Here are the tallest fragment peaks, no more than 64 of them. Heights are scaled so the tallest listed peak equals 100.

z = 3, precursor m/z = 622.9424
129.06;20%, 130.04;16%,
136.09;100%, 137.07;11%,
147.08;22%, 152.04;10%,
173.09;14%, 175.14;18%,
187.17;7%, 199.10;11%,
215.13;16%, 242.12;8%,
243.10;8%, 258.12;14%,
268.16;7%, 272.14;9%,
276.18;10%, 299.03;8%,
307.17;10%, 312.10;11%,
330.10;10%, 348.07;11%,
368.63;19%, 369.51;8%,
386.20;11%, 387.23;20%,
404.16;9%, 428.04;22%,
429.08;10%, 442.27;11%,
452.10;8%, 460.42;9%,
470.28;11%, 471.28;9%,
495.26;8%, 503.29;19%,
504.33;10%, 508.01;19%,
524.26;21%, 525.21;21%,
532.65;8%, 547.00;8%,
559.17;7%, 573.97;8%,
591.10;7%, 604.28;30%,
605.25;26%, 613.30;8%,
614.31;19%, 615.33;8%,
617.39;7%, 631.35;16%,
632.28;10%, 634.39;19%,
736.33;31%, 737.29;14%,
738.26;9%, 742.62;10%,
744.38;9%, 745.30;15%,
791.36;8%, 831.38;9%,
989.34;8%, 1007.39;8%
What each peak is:
mz,ion
147.08,y1 +K
276.18,y2 +E
404.16,y3 +Q
503.29,y4 +V
631.35,y5 +Q
744.38,y6 +L
831.38,y7 +S
243.10,b2 +LE
330.10,b3 +S
524.26,b5 +HG
129.06,y1-H2O
258.12,y2-H2O
386.20,y3-H2O
387.23,y3-NH3
613.30,y5-H2O
614.31,y5-NH3
312.10,b3-H2O
215.13,a2
615.33,y5-NH3 isotope
Assignment: LESHGSS(+79.97)EESLQVQEK
ID confidence: 0.40
Other contenders: LESHGS(+79.97)SEESLQVQEK (0.35); LES(+79.97)HGSSEESLQVQEK (0.20); LESHGSSEES(+79.97)LQVQEK (0.05)
The doubt is over which residue is modified.
Taxon: Mus musculus | Neutral mass: 1865.805 Da

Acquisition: The sample was taken from Mus musculus. Measured on Orbitrap Fusion Lumos. The fragment scans are low resolution (about ±0.5 m/z).